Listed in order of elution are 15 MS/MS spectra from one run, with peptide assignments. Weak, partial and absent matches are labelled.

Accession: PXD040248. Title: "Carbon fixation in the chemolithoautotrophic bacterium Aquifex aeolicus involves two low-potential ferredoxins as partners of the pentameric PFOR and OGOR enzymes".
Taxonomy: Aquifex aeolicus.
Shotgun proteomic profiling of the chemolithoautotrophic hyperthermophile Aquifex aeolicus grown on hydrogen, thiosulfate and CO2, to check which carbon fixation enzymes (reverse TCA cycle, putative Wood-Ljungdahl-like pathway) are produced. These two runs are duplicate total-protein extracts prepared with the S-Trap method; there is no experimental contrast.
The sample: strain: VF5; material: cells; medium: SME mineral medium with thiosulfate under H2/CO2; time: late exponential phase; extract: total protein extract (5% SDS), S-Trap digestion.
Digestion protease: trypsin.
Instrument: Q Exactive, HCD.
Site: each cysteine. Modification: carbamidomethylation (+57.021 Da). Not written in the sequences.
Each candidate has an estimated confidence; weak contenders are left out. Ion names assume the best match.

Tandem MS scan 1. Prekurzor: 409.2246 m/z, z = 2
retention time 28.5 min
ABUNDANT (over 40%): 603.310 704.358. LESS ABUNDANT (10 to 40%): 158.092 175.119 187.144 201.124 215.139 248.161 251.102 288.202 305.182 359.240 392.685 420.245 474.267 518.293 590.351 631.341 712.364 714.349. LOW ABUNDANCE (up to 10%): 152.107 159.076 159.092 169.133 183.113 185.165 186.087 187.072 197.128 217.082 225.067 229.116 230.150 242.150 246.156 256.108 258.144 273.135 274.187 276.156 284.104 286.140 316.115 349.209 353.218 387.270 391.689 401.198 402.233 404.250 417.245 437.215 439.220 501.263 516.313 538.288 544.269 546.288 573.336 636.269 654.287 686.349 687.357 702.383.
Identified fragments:
175.12 → y(1)+
288.20 → y(2)+
417.25 → y(3)+
546.29 → y(4)+
603.31 → y(5)+
704.36 → y(6)+
215.14 → b(2)+
401.20 → b(4)+
158.09 → y(1)-NH3+
686.35 → y(6)-H2O+
197.13 → b(2)-H2O+
187.14 → a(2)+
159.08 → int TG
187.07 → int GE
316.12 → int GEE
Ranked matches:
1) LTGEELR: 95%

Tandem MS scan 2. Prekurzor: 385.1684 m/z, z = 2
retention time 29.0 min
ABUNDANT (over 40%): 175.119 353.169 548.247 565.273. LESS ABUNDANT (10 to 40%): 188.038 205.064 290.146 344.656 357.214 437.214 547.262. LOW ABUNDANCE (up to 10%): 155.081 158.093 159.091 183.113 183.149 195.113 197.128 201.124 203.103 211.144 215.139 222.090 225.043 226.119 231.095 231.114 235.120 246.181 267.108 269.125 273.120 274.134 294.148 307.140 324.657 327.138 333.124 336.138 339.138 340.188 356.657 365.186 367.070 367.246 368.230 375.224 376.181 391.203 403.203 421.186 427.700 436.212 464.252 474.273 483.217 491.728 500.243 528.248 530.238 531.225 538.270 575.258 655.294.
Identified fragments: -
Ranked matches: unknown

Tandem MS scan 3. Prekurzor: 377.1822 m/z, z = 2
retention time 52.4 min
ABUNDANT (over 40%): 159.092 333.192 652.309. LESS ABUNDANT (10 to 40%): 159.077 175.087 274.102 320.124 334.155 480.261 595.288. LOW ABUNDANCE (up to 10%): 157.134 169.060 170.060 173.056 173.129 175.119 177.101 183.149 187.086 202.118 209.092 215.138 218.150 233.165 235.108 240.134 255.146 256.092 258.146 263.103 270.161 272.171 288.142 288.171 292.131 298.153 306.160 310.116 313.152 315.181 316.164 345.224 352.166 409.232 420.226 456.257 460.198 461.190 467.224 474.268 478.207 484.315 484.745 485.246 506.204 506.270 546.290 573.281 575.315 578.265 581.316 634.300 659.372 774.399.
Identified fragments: -
Ranked matches: no peptide assigned

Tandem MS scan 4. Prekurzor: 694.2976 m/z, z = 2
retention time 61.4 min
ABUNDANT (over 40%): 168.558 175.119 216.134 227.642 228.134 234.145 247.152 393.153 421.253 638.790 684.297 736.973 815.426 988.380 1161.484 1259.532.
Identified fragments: -
Ranked matches: none found

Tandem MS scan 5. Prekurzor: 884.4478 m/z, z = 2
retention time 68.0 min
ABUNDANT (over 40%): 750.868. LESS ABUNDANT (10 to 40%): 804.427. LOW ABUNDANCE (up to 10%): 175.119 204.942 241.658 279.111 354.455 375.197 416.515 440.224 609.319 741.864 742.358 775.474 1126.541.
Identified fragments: -
Ranked matches: unidentified

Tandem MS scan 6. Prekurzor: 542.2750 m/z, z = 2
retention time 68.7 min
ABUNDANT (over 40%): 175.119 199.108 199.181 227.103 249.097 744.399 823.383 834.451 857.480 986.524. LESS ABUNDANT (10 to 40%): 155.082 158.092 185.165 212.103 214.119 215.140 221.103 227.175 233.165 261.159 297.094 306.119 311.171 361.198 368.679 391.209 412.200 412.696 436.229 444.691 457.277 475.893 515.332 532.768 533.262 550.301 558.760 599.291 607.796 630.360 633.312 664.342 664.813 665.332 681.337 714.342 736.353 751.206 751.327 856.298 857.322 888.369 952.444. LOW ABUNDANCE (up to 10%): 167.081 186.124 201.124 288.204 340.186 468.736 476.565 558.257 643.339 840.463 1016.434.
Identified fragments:
175.12 → y(1)+
436.23 → y(3)+
599.29 → y(4)+
736.35 → y(5)+
368.68 → y(5)++
823.38 → y(6)+
468.74 → y(7)++
261.16 → b(2)+
158.09 → y(1)-NH3+
233.17 → a(2)+
533.26 → precursor-H2O++
Ranked matches:
1) FLSHYFNR: 90%

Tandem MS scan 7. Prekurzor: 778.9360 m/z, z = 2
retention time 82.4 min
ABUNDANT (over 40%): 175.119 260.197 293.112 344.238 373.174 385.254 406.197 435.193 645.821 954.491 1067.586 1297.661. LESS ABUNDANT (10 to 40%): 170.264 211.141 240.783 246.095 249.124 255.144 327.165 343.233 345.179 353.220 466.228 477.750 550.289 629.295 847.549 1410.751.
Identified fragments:
260.20 → y(2)+
954.49 → b(8)+
477.75 → b(8)++
1067.59 → b(9)+
1297.66 → b(11)+
1410.75 → b(12)+
Ranked matches:
1) ARVEQEQILTELK: 75%

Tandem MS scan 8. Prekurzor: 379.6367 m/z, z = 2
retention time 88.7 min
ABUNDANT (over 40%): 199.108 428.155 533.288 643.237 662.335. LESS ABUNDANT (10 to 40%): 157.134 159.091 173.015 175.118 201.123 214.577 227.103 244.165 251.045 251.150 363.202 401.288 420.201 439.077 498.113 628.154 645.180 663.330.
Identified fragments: -
Ranked matches: not identified

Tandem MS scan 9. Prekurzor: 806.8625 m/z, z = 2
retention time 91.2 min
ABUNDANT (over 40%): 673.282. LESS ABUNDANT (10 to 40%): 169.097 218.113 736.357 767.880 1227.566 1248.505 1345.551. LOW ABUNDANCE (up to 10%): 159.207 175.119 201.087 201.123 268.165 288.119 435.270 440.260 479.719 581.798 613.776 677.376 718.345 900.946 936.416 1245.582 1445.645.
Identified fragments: -
Ranked matches: none found

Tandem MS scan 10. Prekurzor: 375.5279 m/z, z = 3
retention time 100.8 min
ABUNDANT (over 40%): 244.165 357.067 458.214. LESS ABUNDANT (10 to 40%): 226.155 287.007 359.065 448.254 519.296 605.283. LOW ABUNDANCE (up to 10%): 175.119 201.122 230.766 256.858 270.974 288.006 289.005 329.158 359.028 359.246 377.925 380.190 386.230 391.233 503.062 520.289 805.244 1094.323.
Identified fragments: -
Ranked matches: no peptide assigned

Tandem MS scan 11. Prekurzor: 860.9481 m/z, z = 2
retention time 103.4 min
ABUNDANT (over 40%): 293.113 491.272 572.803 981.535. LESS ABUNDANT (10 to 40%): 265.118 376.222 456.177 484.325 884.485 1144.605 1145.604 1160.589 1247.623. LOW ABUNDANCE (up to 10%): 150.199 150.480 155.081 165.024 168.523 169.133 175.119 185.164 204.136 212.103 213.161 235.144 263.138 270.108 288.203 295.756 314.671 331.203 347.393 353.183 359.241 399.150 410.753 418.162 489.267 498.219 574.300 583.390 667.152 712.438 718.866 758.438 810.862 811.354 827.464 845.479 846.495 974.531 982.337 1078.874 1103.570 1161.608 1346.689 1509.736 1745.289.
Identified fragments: -
Ranked matches: none found

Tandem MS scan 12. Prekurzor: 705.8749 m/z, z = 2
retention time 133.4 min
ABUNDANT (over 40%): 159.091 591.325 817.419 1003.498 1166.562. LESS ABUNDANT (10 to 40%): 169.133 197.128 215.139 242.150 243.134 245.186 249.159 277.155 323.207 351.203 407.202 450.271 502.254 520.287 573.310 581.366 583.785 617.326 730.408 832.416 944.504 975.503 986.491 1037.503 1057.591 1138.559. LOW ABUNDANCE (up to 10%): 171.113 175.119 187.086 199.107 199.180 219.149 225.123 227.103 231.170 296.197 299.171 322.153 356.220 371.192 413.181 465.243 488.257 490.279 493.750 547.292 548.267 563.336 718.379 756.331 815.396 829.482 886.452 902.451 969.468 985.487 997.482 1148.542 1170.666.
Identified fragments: -
Ranked matches: no confident match

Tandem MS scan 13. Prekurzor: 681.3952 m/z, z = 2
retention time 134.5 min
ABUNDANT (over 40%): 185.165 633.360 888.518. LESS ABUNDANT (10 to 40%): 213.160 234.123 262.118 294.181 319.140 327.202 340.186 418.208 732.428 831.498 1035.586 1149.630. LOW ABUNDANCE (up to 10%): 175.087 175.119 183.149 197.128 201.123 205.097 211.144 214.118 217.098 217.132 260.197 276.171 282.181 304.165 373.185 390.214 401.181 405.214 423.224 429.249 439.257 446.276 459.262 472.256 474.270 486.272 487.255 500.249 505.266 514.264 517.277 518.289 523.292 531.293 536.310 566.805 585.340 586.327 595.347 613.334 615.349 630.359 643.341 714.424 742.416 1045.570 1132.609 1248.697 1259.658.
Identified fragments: -
Ranked matches: not identified

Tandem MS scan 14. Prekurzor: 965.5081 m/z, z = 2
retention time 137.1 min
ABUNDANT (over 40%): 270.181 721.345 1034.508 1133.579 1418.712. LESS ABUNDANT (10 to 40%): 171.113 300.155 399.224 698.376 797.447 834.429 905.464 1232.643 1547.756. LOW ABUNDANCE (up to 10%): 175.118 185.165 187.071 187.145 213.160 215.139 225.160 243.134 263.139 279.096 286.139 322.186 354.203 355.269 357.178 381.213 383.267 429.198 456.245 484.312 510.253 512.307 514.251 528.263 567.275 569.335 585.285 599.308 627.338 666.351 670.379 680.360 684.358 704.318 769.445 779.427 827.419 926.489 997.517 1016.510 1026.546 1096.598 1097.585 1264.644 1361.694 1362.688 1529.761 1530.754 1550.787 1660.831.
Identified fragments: -
Ranked matches: unidentified

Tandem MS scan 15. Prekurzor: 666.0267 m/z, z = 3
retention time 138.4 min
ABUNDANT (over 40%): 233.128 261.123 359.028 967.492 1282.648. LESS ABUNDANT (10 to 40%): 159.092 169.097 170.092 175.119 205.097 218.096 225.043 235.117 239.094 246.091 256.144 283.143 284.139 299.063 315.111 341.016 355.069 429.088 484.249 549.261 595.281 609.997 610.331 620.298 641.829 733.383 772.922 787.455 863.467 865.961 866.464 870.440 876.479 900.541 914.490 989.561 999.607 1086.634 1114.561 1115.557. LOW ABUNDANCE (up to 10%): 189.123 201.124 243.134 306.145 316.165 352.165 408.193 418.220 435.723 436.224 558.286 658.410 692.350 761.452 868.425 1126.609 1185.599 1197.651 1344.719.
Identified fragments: -
Ranked matches: unassigned